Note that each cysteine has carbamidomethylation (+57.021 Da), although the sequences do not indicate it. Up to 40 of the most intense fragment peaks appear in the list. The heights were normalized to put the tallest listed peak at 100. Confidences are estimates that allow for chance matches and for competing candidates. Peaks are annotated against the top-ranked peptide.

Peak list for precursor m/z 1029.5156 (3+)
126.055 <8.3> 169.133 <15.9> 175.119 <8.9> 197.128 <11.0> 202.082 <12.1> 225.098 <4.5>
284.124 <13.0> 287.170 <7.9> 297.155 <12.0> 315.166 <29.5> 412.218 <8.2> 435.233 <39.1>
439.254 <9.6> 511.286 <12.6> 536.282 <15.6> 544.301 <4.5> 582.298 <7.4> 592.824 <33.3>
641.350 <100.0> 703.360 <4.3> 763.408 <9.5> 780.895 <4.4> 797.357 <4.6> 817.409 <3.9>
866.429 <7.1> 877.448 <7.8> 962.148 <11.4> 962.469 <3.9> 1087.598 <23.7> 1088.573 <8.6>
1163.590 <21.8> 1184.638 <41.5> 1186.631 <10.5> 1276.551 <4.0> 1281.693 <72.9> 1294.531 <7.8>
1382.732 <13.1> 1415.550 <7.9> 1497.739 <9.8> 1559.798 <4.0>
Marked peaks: {"y1": 175.119, "y3": 435.233, "y4": 536.282, "y6": 763.408, "y7": 877.448, "y9^2": 544.301, "y10": 1184.638, "y10^2": 592.824, "y11": 1281.693, "y11^2": 641.350, "y12": 1382.732, "y25^3": 962.148, "b2": 202.082, "b3": 315.166, "b4": 412.218, "b5": 511.286, "b3-18": 297.155, "a3": 287.170, "internal PV-28": 169.133, "internal PV": 197.128, "internal PVLE": 439.254, "internal PVLETY": 703.360}
First choice: NSLPVPVLETYNTCDTPPPLNNLTPYR selected as M+1 (likely, 75%); or NSLPVPVLETYN[Deamidated]TCDTPPPLNNLTPYR (unlikely, 10%)
The extra dalton could be deamidation or an isotope peak.
Source protein: Actin-binding protein WASF2 (WASF2, Q9Y6W5)
Position in protein: 114-140

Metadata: Sample organism: Homo sapiens. Method development study of an online two-dimensional reverse phase/reverse phase LC-MS/MS platform with a non-contiguous fractionating and concatenating (NCFC) device, compared with conventional contiguous 2D-RP/RPLC. A 20 ug human peptide digest was separated into 10 online fractions, run in triplicate with concatenation and once without. Recorded for this sample: fraction: 03. Proteolytic enzyme: trypsin. Fragmentation method: HCD.